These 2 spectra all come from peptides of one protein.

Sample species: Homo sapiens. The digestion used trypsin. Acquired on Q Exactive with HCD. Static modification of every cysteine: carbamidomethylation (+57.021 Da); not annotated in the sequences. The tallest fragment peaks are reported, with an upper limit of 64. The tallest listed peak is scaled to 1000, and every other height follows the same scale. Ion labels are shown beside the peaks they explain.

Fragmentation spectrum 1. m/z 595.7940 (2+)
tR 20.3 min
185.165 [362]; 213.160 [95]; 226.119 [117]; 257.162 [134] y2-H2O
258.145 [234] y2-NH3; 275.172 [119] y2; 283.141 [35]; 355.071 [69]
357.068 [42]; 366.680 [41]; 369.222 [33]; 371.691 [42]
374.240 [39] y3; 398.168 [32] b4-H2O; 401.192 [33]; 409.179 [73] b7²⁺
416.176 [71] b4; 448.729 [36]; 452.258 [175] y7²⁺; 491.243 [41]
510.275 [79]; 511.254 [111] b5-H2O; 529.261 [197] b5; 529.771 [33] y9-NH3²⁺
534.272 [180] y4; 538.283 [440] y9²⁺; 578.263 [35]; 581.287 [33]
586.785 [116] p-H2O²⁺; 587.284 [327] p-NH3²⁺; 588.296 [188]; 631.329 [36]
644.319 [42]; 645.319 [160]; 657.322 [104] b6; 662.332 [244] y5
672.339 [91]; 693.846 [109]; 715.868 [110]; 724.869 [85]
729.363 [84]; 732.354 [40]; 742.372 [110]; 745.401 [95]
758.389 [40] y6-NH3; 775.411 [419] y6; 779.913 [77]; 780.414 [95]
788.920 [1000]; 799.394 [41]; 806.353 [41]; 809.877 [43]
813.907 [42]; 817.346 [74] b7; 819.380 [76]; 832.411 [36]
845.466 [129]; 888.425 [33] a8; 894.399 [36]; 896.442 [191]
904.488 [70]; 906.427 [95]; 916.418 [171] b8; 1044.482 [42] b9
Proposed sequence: DGDKLQCVQK [99%]

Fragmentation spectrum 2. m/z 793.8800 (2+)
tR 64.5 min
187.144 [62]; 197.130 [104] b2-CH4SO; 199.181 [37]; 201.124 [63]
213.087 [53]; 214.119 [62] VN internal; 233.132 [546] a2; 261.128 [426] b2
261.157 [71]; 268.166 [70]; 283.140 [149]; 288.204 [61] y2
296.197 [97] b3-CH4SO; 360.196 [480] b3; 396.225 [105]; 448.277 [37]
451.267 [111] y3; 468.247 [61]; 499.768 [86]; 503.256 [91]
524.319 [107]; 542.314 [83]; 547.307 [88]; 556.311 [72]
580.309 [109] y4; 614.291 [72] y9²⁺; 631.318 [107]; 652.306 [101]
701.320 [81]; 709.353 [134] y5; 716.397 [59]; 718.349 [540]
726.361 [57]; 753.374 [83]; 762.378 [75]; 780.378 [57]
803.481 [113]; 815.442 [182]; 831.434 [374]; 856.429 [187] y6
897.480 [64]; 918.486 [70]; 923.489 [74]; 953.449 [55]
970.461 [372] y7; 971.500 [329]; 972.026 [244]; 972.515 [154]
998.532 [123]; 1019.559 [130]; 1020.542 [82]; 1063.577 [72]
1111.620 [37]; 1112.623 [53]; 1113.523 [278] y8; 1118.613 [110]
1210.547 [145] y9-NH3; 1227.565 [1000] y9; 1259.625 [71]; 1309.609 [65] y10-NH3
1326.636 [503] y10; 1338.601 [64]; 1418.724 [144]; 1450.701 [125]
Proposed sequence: M(ox)LVNE(me)NFEEYLR [90%]

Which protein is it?
Retinol-binding protein 1 (RBP1, P09455).

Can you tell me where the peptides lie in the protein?
MLVNENFEEYLR (11-22), DGDKLQCVQK (90-99).

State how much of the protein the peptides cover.
Coverage 16% (22/135 residues).